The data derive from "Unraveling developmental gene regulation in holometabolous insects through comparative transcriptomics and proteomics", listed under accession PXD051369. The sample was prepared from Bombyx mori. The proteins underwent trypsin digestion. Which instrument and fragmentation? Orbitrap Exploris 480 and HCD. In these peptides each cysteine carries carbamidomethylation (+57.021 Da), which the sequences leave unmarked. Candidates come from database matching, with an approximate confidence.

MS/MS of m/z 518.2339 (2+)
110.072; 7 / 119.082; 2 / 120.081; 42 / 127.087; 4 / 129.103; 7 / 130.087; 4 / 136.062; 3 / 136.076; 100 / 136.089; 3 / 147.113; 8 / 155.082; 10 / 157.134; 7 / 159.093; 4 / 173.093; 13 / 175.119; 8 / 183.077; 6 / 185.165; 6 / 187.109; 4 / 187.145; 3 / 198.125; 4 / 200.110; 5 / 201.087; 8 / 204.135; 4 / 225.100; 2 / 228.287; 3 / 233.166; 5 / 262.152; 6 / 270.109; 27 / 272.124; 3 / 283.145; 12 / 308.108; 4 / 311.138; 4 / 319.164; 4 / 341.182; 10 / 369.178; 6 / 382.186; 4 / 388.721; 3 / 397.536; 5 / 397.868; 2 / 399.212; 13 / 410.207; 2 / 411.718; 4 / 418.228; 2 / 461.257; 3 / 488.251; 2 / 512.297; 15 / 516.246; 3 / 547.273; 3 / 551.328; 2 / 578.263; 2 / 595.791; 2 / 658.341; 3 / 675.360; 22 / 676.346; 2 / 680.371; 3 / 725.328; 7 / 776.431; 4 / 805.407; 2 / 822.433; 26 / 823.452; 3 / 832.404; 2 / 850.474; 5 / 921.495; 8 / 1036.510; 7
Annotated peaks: y1 = 147.113; y2 = 204.135; y3 = 319.164; y4 = 418.228; y5 = 578.263; y6 = 725.328; b2 = 311.138; y1-H2O = 129.103; y1-NH3 = 130.087; y2-NH3 = 187.109; a2 = 283.145; internal-VDG = 272.124; immonium F = 120.081; immonium Y = 136.076
Sequence: FYFCVDGK - high
Modifications: only the fixed ones
Mass error: +0.1 ppm
Share of listed intensity explained: 40%
Bonds covered: 6 of 7
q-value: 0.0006
Organism: Bombyx mori
Neutral mass: 1034.453 Da
Order not fixed by the main ion series: F1-Y2